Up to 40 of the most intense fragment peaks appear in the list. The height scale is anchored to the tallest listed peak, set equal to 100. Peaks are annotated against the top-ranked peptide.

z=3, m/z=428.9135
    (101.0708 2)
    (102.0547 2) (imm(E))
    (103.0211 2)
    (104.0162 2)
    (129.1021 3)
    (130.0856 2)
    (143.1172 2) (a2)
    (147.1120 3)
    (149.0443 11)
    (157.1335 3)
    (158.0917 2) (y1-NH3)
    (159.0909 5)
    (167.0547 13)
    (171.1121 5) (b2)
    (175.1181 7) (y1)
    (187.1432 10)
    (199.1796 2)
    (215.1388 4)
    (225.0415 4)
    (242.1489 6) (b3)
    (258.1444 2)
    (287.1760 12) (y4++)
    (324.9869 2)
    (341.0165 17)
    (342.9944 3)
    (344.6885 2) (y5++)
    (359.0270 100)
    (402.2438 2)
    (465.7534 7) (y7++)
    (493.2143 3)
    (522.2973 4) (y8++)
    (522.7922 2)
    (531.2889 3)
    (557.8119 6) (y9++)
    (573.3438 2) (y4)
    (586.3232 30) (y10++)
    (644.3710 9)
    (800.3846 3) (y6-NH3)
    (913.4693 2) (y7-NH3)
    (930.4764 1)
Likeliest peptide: IGAIIEDIRER (confidence 0.99)
Error: -0.8 ppm
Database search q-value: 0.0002
Precursor neutral mass: 1283.719 Da

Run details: Enzyme used for proteolysis: trypsin. Instrument = Q Exactive HF.